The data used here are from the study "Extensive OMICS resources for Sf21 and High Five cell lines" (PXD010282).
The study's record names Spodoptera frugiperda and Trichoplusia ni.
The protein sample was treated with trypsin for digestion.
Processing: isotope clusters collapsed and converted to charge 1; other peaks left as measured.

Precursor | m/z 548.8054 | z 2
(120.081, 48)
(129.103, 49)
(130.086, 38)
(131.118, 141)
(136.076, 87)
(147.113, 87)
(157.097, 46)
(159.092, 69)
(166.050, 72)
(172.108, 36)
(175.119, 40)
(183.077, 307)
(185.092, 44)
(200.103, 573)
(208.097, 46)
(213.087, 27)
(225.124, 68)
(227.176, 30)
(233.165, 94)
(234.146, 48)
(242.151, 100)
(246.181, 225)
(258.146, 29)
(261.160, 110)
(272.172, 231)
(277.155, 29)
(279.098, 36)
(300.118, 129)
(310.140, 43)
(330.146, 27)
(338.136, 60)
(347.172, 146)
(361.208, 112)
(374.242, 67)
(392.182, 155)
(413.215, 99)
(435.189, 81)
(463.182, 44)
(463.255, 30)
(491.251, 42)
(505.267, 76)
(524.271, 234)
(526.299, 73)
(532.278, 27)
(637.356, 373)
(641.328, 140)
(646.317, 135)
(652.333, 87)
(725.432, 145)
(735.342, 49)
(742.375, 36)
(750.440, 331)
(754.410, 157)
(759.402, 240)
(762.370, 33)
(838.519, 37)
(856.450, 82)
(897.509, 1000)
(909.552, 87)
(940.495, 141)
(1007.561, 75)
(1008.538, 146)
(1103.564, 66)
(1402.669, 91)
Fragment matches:
* 147.113 = y1
* 246.181 = y2
* 361.208 = y3
* 524.271 = y4
* 637.356 = y5
* 750.440 = y6
* 897.509 = y7
* 200.103 = b2
* 347.172 = b3
* 129.103 = y1-H2O
* 130.086 = y1-NH3
* 1007.561 = y8-H2O
* 1008.538 = y8-NH3
* 183.077 = b2-NH3
* 330.146 = b3-NH3
* 172.108 = a2
* 227.176 = IL internal
* 233.165 = FI-CO internal
* 261.160 = FI internal
* 277.155 = LY internal
* 279.098 = YD internal
* 374.242 = FIL internal
* 392.182 = LYD internal
* 491.251 = LYDV internal
* 505.267 = ILYD internal
* 120.081 = imm. F
* 136.076 = imm. Y
Plausible peptides:
#1 AQFILYDVK, probability 99%
PTMs: none
Theoretical neutral mass: 1095.5964 Da
Share of listed intensity explained: 60%
Backbone bonds with an ion: 7 of 8
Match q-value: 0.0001